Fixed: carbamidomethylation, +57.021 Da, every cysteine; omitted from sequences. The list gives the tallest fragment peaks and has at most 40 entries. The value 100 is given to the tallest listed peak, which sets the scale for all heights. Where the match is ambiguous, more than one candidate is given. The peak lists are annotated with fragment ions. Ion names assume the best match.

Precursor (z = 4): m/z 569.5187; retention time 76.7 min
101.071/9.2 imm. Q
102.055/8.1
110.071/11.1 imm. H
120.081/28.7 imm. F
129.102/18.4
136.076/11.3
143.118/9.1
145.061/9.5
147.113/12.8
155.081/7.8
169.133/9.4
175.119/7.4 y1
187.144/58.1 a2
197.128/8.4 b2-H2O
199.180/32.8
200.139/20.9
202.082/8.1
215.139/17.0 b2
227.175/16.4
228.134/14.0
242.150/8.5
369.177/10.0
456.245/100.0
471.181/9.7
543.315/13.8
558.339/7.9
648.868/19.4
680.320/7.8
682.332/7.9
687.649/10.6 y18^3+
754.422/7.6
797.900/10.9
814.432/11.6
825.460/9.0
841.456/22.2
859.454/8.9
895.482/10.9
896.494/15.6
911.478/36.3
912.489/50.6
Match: TLASHALCIFGDHQDVM(ox)STR [0.50] / TITINGQEQEITYM(ox)DNGFGK [0.10] / another sequence or form [0.40]
More than one sequence is compatible with the scan.
Precursor neutral mass: 2274.046 Da

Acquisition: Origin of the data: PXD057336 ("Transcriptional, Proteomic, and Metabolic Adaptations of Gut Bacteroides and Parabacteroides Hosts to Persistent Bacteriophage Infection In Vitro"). enzyme=trypsin. Mass spectrometer: Orbitrap Exploris 480. Fragmentation method: HCD.